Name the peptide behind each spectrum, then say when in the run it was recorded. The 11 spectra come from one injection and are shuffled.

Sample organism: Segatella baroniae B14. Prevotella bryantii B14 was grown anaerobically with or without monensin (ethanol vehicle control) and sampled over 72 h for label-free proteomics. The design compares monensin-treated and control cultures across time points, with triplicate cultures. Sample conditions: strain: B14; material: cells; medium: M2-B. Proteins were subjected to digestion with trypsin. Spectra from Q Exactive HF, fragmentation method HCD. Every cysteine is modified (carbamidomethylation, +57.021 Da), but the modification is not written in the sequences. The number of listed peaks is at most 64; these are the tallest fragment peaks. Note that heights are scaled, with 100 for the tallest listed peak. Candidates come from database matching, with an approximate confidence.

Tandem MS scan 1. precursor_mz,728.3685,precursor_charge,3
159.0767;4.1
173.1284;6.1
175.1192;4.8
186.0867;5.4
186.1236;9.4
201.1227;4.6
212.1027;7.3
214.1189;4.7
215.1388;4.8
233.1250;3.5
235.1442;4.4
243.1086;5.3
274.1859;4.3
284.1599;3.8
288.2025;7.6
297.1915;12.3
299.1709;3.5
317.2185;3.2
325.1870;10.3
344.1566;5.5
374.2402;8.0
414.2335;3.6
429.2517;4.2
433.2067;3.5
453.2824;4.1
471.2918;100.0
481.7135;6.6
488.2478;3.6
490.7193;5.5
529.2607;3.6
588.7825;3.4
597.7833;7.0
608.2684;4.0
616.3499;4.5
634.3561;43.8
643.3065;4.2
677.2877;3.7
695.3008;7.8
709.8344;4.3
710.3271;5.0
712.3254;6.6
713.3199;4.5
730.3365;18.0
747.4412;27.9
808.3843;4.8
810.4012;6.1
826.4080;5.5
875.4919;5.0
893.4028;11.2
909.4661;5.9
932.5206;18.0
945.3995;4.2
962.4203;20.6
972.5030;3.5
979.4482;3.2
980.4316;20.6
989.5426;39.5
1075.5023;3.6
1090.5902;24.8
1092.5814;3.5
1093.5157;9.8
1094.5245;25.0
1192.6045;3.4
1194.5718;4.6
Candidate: DGIKDNSYSLTGGQLYPGGIK
ID confidence: 99%
Fragment ions: y5+ (471.2918); y6+ (634.3561); y10+ (989.5426); y7+ (747.4412); y11+ (1090.5902); b9+ (980.4316); b9-H2O+ (962.4203); b7+ (730.3365); y9+ (932.5206); b8+ (893.4028); PGGI internal (325.1870); b10+ (1093.5157); y4+ (374.2402); PGG internal (212.1027); b11++ (597.7833); b7-H2O+ (712.3254); b9-H2O++ (481.7135); SL-CO internal (173.1284); TGGQ internal (344.1566); b9++ (490.7193); GQ internal (186.0867); GGQ internal (243.1086); y8+ (875.4919); b14-NH3++ (710.3271); LT internal (215.1388); b11+ (1194.5718); SL internal (201.1227); b14-H2O++ (709.8344); b6+ (643.3065); TG internal (159.0767); b10-H2O+ (1075.5023); b5+ (529.2607); b4+ (414.2335); GQL internal (299.1709); b11-H2O++ (588.7825); y3+ (317.2185)
RT: 63.1 min

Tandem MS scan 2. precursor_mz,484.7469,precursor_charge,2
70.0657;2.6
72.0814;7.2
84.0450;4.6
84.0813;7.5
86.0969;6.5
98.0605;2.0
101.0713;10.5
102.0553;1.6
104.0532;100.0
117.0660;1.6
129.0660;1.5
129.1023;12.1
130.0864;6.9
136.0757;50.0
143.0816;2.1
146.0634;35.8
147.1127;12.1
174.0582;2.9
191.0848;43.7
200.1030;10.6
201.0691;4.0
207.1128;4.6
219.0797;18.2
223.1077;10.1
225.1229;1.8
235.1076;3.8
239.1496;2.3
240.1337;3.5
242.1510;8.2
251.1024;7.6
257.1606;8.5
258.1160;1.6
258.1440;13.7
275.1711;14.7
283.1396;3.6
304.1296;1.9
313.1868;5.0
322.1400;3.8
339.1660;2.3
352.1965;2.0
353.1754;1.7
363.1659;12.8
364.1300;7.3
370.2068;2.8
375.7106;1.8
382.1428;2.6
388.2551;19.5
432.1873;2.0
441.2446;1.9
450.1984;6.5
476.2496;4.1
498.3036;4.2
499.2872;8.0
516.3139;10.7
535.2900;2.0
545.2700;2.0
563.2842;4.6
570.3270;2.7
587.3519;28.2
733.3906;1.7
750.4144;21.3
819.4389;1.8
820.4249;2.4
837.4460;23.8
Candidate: MSYAQLQK
ID confidence: 99%
Fragment ions: imm. M (104.0532); imm. Y (136.0757); a2+ (191.0848); y5+ (587.3519); y7+ (837.4460); y6+ (750.4144); y3+ (388.2551); b2+ (219.0797); y2+ (275.1711); y2-NH3+ (258.1440); YAQ internal (363.1659); y1-H2O+ (129.1023); y1+ (147.1127); y4+ (516.3139); AQ internal (200.1030); imm. Q (101.0713); SY-CO internal (223.1077); y2-H2O+ (257.1606); QL internal (242.1510); y4-NH3+ (499.2872); SY internal (251.1024); imm. K-NH3 (84.0813); b3-H2O+ (364.1300); y1-NH3+ (130.0864); SYAQ internal (450.1984); imm. L/I (86.0969); AQL internal (313.1868); imm. Q-NH3 (84.0450); YA-CO internal (207.1128); y4-H2O+ (498.3036); YAQL internal (476.2496); b2-H2O+ (201.0691); SYA internal (322.1400); YA internal (235.1076); QLQ internal (370.2068); y5-NH3+ (570.3270); b3+ (382.1428); y7-NH3+ (820.4249); AQLQ internal (441.2446); SYA-H2O internal (304.1296); y6++ (375.7106); y7-H2O+ (819.4389); y6-NH3+ (733.3906)
RT: 40.3 min

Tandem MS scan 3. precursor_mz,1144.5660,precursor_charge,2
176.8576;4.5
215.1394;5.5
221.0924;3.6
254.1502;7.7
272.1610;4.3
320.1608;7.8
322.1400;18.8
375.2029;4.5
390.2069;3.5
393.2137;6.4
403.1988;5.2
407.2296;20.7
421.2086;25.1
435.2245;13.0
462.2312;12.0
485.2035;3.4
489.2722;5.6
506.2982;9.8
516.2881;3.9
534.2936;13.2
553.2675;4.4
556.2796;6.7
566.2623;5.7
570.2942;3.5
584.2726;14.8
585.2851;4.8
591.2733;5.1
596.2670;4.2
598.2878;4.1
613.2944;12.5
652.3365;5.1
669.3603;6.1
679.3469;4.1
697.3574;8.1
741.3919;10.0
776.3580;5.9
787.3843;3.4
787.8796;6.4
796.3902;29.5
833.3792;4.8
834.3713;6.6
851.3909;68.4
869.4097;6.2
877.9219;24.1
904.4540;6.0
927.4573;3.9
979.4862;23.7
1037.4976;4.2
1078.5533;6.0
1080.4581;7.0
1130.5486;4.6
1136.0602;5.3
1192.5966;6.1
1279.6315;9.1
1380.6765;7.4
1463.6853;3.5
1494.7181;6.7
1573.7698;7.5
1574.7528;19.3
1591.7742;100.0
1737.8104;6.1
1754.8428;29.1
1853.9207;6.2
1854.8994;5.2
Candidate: ITGYVYPNTSNVKPYESGNGK
ID confidence: 99%
Fragment ions: y15+ (1591.7742); y8+ (851.3909); y15++ (796.3902); y16+ (1754.8428); TGYV internal (421.2086); y16++ (877.9219); y9+ (979.4862); a4+ (407.2296); y15-NH3+ (1574.7528); TGY internal (322.1400); b5+ (534.2936); b4+ (435.2245); PNTSNV internal (613.2944); y5+ (462.2312); a5+ (506.2982); y12+ (1279.6315); b6+ (697.3574); GYV internal (320.1608); b3-H2O+ (254.1502); y15-H2O+ (1573.7698); y13+ (1380.6765); y14+ (1494.7181); y8-NH3+ (834.3713); y15-NH3++ (787.8796); y16-NH3++ (869.4097); y17+ (1853.9207); a6+ (669.3603); y11+ (1192.5966); y16-NH3+ (1737.8104); y10+ (1078.5533); b2+ (215.1394); precursor-NH3++ (1136.0602); y6+ (591.2733); y8-H2O+ (833.3792); y4+ (375.2029); b3+ (272.1610); y19++ (1037.4976); b6-H2O+ (679.3469); y17++ (927.4573); b5-H2O+ (516.2881); GY internal (221.0924); y15-H2O++ (787.3843)
RT: 50.3 min

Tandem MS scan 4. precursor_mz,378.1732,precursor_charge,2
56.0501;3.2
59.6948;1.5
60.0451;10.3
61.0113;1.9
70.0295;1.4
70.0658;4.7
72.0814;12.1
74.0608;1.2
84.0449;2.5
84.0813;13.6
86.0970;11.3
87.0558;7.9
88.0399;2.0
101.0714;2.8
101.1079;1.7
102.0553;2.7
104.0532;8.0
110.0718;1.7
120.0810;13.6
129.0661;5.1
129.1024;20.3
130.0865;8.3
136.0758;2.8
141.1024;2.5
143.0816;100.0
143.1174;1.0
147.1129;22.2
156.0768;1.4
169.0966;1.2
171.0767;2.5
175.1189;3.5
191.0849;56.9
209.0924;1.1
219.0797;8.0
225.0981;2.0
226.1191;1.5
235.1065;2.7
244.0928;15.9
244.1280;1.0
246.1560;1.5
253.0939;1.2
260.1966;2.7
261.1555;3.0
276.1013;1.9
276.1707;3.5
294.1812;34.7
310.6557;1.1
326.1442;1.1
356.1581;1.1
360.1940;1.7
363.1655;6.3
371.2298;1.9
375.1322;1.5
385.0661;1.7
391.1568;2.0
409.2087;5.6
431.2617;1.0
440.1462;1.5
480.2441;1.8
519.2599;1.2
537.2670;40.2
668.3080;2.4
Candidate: SMGADFK
ID confidence: 99%
Fragment ions: a2+ (191.0849); y5+ (537.2670); y2+ (294.1812); y1+ (147.1129); y1-H2O+ (129.1024); GAD internal (244.0928); imm. K-NH3 (84.0813); imm. F (120.0810); a1+ (60.0451); y1-NH3+ (130.0865); imm. M (104.0532); b2+ (219.0797); y3+ (409.2087); GA internal (129.0661); y2-H2O+ (276.1707); GA-CO internal (101.0714); y6+ (668.3080); imm. D (88.0399); b3+ (276.1013); y4+ (480.2441); imm. K (101.1079); MGAD internal (375.1322); y5-H2O+ (519.2599); y6-NH3++ (326.1442)
RT: 35.8 min

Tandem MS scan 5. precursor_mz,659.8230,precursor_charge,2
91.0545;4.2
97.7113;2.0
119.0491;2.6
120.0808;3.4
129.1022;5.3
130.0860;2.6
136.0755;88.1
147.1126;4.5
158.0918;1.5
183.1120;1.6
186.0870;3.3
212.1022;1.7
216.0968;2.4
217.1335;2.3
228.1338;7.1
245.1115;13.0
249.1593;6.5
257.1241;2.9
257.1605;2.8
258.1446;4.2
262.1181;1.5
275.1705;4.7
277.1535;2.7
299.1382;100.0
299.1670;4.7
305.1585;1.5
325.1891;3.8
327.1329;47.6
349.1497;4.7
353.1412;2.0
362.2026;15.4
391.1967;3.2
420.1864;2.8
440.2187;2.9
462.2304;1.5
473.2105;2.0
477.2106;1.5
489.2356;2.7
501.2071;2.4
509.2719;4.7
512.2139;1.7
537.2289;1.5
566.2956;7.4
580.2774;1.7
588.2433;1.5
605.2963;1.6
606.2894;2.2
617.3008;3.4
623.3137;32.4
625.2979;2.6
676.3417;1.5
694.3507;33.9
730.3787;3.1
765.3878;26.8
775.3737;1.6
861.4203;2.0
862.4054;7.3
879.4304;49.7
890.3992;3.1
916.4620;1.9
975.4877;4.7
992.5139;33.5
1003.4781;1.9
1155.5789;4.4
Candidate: YYINAAGGFSQK
ID confidence: 99%
Fragment ions: a2+ (299.1382); imm. Y (136.0755); y9+ (879.4304); b2+ (327.1329); y7+ (694.3507); y10+ (992.5139); y6+ (623.3137); y8+ (765.3878); y3+ (362.2026); y5+ (566.2956); y9-NH3+ (862.4054); IN internal (228.1338); YI-CO internal (249.1593); y1-H2O+ (129.1022); y10-NH3+ (975.4877); GGFS internal (349.1497); y2+ (275.1705); y4+ (509.2719); y1+ (147.1126); y11+ (1155.5789); y2-NH3+ (258.1446); imm. F (120.0808); NA internal (186.0870); YIN internal (391.1967); b3+ (440.2187); NAA internal (257.1241); GFSQ internal (420.1864); y2-H2O+ (257.1605); YI internal (277.1535); y1-NH3+ (130.0860); b5+ (625.2979); SQ internal (216.0968); y6-NH3+ (606.2894); y9-H2O+ (861.4203); b4-NH3+ (537.2289); y7-H2O+ (676.3417); NA-CO internal (158.0918); GGF internal (262.1181); YINA internal (462.2304)
RT: 53.1 min

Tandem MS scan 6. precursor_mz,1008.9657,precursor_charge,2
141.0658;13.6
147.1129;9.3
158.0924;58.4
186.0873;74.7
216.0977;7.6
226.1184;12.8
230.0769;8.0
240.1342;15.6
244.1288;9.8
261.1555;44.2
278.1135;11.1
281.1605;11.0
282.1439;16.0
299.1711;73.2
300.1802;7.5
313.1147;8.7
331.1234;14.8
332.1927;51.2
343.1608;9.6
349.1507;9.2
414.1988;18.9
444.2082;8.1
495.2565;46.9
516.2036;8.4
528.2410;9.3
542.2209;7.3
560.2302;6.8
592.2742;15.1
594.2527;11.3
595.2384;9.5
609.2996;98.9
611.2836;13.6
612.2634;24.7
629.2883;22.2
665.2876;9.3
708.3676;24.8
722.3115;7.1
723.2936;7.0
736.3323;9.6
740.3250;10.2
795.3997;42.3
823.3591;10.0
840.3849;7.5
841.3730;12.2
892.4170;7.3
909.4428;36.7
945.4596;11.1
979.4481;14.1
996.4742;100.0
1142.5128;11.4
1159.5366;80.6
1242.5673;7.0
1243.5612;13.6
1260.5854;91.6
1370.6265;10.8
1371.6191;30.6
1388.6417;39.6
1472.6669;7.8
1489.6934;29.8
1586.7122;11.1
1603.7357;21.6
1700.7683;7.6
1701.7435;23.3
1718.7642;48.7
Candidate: NAIDNTQTYSNSVNYANK
ID confidence: 99%
Fragment ions: y9+ (996.4742); y5+ (609.2996); y11+ (1260.5854); y10+ (1159.5366); b2+ (186.0873); b3+ (299.1711); a2+ (158.0924); y3+ (332.1927); y15+ (1718.7642); y4+ (495.2565); y2+ (261.1555); y7+ (795.3997); y12+ (1388.6417); y8+ (909.4428); y12-NH3+ (1371.6191); y13+ (1489.6934); y6+ (708.3676); b6-NH3+ (612.2634); y15-NH3+ (1701.7435); b6+ (629.2883); y14+ (1603.7357); b4+ (414.1988); b3-NH3+ (282.1439); y5-NH3+ (592.2742); DNT internal (331.1234); y9-NH3+ (979.4481); b6-H2O+ (611.2836); y11-NH3+ (1243.5612); b8-NH3+ (841.3730); y10-NH3+ (1142.5128); NY internal (278.1135); y14-NH3+ (1586.7122); b3-H2O+ (281.1605); y12-H2O+ (1370.6265); b7-NH3+ (740.3250); y2-NH3+ (244.1288); IDN internal (343.1608); b5+ (528.2410); y1+ (147.1129); NYA internal (349.1507); DNT-H2O internal (313.1147); IDNT internal (444.2082); DN internal (230.0769); y13-NH3+ (1472.6669); NT internal (216.0977); b8-H2O+ (840.3849); y8-NH3+ (892.4170); y11-H2O+ (1242.5673)
RT: 46.6 min

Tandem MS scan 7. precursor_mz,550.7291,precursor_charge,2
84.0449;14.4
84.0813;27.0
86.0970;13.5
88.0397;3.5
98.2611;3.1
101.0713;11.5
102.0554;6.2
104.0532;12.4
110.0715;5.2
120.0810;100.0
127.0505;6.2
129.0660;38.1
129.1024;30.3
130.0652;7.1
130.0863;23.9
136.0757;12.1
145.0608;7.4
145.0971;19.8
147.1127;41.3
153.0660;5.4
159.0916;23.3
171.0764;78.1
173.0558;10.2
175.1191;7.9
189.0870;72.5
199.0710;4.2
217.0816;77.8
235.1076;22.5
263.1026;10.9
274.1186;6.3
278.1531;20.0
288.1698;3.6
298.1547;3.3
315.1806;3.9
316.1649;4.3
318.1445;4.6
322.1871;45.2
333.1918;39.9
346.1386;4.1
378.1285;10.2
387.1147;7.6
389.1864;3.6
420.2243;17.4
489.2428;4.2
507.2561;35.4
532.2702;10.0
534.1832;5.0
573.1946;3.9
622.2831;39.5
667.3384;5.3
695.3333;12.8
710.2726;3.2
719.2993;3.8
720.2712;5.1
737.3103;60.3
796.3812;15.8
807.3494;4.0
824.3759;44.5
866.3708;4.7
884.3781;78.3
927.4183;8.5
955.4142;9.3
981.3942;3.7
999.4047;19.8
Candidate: TDFDDSSWK
ID confidence: 99%
Fragment ions: imm. F (120.0810); y7+ (884.3781); b2+ (217.0816); a2+ (189.0870); y6+ (737.3103); y1+ (147.1127); y2+ (333.1918); y5+ (622.2831); y4+ (507.2561); y1-H2O+ (129.1024); imm. K-NH3 (84.0813); y1-NH3+ (130.0863); imm. W (159.0916); DF-CO internal (235.1076); y8+ (999.4047); y3+ (420.2243); DF internal (263.1026); DFD internal (378.1285); SW internal (274.1186); y7-H2O+ (866.3708); y2-NH3+ (316.1649); y4-H2O+ (489.2428); b2-H2O+ (199.0710); b3-H2O+ (346.1386); y2-H2O+ (315.1806); y6-H2O+ (719.2993); y8-H2O+ (981.3942); imm. D (88.0397)
RT: 48.6 min

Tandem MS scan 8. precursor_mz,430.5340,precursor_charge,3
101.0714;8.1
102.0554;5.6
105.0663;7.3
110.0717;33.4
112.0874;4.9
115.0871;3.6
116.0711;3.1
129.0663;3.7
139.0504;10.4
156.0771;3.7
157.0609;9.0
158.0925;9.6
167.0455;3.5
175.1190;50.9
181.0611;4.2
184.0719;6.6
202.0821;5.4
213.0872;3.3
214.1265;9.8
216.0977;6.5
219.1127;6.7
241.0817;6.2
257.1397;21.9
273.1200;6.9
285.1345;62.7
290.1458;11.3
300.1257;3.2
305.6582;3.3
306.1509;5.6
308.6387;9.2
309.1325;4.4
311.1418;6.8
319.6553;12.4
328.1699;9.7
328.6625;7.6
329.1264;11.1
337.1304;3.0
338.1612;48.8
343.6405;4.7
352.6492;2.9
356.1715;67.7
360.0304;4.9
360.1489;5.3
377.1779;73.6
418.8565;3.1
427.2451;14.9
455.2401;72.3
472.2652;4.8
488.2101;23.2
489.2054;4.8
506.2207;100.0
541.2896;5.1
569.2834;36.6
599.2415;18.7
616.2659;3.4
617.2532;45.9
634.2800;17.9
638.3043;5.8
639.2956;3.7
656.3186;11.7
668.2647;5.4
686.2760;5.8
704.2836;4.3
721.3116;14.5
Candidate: HFAVNSQESDR
ID confidence: 99%
Fragment ions: y4+ (506.2207); y3+ (377.1779); b4+ (455.2401); b3+ (356.1715); b2+ (285.1345); y1+ (175.1190); b3-H2O+ (338.1612); y5-NH3+ (617.2532); b5+ (569.2834); imm. H (110.0717); y4-H2O+ (488.2101); a2+ (257.1397); y5+ (634.2800); a4+ (427.2451); y6+ (721.3116); b6-H2O++ (319.6553); b6+ (656.3186); y2+ (290.1458); y1-NH3+ (158.0925); y5-H2O++ (308.6387); imm. Q (101.0714); b6++ (328.6625); y2-NH3+ (273.1200); FA internal (219.1127); NS-H2O internal (184.0719); SQ internal (216.0977); b6-H2O+ (638.3043); imm. E (102.0554); NS internal (202.0821); y3-NH3+ (360.1489); a5+ (541.2896); imm. R-NH3 (112.0874); y5-NH3++ (309.1325); y6-NH3+ (704.2836); y5-H2O+ (616.2659); y6-NH3++ (352.6492)
RT: 29.8 min

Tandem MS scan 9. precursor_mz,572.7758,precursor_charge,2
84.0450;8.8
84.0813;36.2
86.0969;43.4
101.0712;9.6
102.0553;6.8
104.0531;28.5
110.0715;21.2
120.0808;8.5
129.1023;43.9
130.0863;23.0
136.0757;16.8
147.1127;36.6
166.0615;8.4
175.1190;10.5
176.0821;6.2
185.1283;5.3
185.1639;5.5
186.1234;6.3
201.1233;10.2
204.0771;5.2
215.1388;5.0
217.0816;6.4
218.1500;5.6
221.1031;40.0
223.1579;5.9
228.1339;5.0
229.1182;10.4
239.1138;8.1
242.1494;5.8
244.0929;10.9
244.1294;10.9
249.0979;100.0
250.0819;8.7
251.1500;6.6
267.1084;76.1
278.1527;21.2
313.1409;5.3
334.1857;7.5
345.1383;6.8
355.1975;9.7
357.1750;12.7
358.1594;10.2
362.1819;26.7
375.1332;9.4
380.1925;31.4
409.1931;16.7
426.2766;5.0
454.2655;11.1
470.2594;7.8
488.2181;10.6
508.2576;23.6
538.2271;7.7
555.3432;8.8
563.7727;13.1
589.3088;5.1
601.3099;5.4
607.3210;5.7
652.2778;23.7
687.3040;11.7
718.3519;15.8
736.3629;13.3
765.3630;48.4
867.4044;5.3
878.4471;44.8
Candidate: EHILNEMMK
ID confidence: 99%
Fragment ions: b2-H2O+ (249.0979); b2+ (267.1084); y6+ (765.3630); y7+ (878.4471); y1-H2O+ (129.1023); imm. L/I (86.0969); y1+ (147.1127); imm. K-NH3 (84.0813); b3+ (380.1925); imm. M (104.0531); b3-H2O+ (362.1819); y5+ (652.2778); y8++ (508.2576); y1-NH3+ (130.0863); imm. H (110.0715); y2+ (278.1527); y3+ (409.1931); b6-H2O+ (718.3519); b6+ (736.3629); precursor-H2O++ (563.7727); LNE internal (357.1750); NE internal (244.0929); LNEM internal (488.2181); NEM internal (375.1332); imm. E-H2O (84.0450); a2+ (239.1138); ILNE internal (470.2594); a1+ (102.0553); HI internal (251.1500); b5+ (607.3210); b7+ (867.4044); b5-H2O+ (589.3088); LN internal (228.1339)
RT: 48.4 min

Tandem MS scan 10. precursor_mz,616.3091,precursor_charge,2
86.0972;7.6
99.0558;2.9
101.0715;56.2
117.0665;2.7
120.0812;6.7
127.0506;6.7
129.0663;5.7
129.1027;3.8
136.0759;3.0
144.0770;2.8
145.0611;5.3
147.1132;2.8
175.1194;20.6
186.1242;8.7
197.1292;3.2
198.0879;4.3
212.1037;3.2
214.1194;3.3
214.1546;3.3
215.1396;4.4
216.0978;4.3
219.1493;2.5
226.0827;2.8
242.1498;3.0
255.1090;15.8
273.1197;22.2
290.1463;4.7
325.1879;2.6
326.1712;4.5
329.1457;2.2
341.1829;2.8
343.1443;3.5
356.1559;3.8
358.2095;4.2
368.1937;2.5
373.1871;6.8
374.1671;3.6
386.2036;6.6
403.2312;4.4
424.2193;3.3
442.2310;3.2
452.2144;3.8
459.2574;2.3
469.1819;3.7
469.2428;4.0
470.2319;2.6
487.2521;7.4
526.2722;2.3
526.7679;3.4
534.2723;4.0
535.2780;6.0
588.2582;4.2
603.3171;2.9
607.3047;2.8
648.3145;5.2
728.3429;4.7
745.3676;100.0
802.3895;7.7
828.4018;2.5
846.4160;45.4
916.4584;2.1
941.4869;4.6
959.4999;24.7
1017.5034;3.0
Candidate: GSQLTPNMIDR
ID confidence: 99%
Fragment ions: y6+ (745.3676); imm. Q (101.0715); y7+ (846.4160); y8+ (959.4999); b3+ (273.1197); y1+ (175.1194); b3-H2O+ (255.1090); imm. L/I (86.0972); b5+ (487.2521); y6++ (373.1871); b2-H2O+ (127.0506); b4+ (386.2036); y9-H2O++ (535.2780); b2+ (145.0611); y5+ (648.3145); y6-NH3+ (728.3429); y2+ (290.1463); y8-H2O+ (941.4869); LT internal (215.1396); y3+ (403.2312); SQ internal (216.0978); SQ-H2O internal (198.0879); a4+ (358.2095); y4+ (534.2723); b5-H2O+ (469.2428); PNM internal (343.1443); QL-CO internal (214.1546); PN internal (212.1037); LT-H2O internal (197.1292); QL internal (242.1498); precursor-H2O++ (607.3047); a2+ (117.0665); y7-H2O+ (828.4018); b4-H2O+ (368.1937); a5+ (459.2574)
RT: 49.9 min

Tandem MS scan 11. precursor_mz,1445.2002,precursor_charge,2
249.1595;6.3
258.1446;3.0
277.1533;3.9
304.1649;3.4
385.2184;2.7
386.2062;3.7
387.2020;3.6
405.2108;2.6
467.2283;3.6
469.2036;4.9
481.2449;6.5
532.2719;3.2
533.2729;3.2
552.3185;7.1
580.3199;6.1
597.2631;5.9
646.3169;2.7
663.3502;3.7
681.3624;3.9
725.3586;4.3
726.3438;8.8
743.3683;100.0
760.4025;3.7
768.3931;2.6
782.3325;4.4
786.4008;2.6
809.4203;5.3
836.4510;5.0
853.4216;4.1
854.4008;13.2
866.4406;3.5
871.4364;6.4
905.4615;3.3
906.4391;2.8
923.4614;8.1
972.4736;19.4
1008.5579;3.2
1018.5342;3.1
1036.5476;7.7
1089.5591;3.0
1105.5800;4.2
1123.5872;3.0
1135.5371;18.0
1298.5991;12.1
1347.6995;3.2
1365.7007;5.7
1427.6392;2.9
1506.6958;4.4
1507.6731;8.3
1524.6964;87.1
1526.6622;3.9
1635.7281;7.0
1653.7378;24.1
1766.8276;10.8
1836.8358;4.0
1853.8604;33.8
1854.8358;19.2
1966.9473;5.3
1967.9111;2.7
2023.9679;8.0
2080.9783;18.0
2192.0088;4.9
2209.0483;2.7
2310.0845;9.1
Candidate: YIFGVTQGGISLEPEYYTQPNEQQK
ID confidence: 99%
Fragment ions: y6+ (743.3683); y12+ (1524.6964); y15+ (1853.8604); y13+ (1653.7378); y8+ (972.4736); y9+ (1135.5371); y18+ (2080.9783); y7-NH3+ (854.4008); y10+ (1298.5991); y14+ (1766.8276); y20+ (2310.0845); y6-NH3+ (726.3438); y12-NH3+ (1507.6731); b9+ (923.4614); y17+ (2023.9679); b10+ (1036.5476); a5+ (552.3185); y13-H2O+ (1635.7281); b4+ (481.2449); y7+ (871.4364); a2+ (249.1595); b5+ (580.3199); PNEQQ internal (597.2631); b13+ (1365.7007); b7+ (809.4203); y16+ (1966.9473); y19-NH3+ (2192.0088); QPNE internal (469.2036); y12-H2O+ (1506.6958); PEYYTQ internal (782.3325); y6-H2O+ (725.3586); b11-H2O+ (1105.5800); y7-H2O+ (853.4216); y15-NH3+ (1836.8358); b2+ (277.1533); b6+ (681.3624); y3-NH3+ (386.2062); b6-H2O+ (663.3502); b8+ (866.4406); FGV internal (304.1649); b9-H2O+ (905.4615); y4+ (532.2719); a10+ (1008.5579); b13-H2O+ (1347.6995); b10-H2O+ (1018.5342); y2-NH3+ (258.1446); b11+ (1123.5872); y11+ (1427.6392); b9-NH3+ (906.4391); y3-H2O+ (385.2184); y5+ (646.3169); y19+ (2209.0483); FGVT internal (405.2108)
RT: 76.0 min